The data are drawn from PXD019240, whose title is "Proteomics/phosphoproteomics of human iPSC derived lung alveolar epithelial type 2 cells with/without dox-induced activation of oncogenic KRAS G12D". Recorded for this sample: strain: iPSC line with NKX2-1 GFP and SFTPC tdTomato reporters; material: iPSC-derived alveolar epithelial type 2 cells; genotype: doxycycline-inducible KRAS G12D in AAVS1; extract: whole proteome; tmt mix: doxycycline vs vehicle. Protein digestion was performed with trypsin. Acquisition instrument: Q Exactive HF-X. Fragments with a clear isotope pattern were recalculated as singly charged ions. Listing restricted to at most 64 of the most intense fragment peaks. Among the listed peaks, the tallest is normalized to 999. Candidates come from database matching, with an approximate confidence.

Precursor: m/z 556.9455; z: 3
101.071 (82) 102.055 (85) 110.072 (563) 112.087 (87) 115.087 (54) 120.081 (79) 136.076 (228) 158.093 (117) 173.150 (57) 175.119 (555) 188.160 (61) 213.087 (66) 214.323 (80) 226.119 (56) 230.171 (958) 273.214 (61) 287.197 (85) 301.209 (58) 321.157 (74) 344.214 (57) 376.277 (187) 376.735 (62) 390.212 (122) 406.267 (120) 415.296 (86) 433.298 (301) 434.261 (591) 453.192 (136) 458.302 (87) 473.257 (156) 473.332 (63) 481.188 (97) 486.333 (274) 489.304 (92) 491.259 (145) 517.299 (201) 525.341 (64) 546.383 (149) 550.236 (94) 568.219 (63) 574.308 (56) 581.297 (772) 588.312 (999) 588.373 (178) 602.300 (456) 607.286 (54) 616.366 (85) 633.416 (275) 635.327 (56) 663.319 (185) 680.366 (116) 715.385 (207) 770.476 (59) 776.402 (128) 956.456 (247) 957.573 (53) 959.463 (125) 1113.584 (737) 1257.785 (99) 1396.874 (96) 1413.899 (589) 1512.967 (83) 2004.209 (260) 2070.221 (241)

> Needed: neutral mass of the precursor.
Neutral mass = 3 × (m/z − 1.00728) = 1667.815 Da.

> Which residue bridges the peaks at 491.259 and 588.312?
A gap of 97.053 fits proline (P), residue mass 97.053.

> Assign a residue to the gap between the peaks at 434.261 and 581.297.
The difference is 147.036, which corresponds to methionine (M) with oxidation, residue mass 147.035.

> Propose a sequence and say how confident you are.
#1 [+229.1629]-GFM[+15.9949]VQTGDPTGTGR | very high, 99%

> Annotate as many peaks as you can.
y_1+ at 175.119 | y_4+ at 390.212 | y_5+ at 491.259 | y_6+ at 588.312 | b_2+ at 434.261 | b_3+ at 581.297 | b_4+ at 680.366 | y_1-NH3+ at 158.093 | b_3-CH4SO+ at 517.299 | b_4-CH4SO+ at 616.366 | a_2+ at 406.267 | imm(Q) at 101.071 | imm(R-NH3) at 112.087 | imm(F) at 120.081 | cleaved tag at 230.171